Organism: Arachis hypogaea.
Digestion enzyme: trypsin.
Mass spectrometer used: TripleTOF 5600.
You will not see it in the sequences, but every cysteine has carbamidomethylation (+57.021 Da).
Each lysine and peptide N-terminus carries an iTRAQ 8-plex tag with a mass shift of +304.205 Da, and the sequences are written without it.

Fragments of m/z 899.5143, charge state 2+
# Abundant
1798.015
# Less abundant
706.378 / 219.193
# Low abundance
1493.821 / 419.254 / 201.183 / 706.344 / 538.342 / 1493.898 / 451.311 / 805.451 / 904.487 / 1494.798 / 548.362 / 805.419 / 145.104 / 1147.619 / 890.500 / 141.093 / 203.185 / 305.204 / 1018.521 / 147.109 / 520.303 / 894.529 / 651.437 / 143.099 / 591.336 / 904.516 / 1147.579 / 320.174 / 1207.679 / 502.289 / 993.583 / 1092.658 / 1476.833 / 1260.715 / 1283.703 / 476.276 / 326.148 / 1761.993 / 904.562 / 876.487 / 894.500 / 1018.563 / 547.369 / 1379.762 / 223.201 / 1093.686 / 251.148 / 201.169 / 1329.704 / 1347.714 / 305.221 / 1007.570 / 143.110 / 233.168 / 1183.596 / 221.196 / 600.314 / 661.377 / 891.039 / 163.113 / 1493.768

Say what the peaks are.
451.311 = y1, 538.342 = y2, 651.437 = y3, 894.529 = y5, 993.583 = y6, 1092.658 = y7, 1207.679 = y8, 1379.762 = y10, 419.254 = b1, 520.303 = b2, 591.336 = b3, 706.378 = b4, 805.451 = b5, 904.516 = b6, 1018.563 = b7, 1147.579 = b8, 1347.714 = b10, 1260.715 = y9-H2O, 502.289 = b2-H2O, 1329.704 = b10-H2O, 890.500 = precursor-H2O 2+, 1798.015 = precursor

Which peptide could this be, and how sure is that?
1. NTADVVNELSK | 0.99

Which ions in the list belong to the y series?
y1, y2, y3, y5, y6, y7, y8 and y10.

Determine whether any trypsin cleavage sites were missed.
Zero.

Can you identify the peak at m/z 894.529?
m/z 894.529 = y5; the last 5 residues (NELSK), charge 1+.